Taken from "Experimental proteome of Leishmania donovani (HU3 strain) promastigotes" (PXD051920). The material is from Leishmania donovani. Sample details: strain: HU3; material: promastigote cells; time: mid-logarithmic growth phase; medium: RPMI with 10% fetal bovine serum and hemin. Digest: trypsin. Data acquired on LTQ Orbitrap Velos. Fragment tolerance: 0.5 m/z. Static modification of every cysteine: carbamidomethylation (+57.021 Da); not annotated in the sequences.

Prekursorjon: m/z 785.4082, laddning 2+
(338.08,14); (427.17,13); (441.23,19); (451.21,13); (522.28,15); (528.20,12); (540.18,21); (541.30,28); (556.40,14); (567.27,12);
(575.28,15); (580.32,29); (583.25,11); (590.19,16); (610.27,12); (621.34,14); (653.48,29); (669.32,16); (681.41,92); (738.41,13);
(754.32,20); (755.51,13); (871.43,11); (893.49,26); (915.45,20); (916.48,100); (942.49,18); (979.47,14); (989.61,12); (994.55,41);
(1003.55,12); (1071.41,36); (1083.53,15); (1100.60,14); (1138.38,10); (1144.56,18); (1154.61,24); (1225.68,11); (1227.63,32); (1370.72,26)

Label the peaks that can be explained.
338.08: y2+
451.21: y3+
580.32: y4+
681.41: y5+
893.49: y7+
994.55: y8+
1154.61: y9+
1225.68: y10+
871.43: b9-H2O+

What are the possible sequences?
TVGSACTLVTELYR
Probability: 99%

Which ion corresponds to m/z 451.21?
Ion: y3+. m/z: 451.21. Corresponds to the last 3 residues (LYR), charge 1+.

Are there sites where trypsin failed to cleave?
No.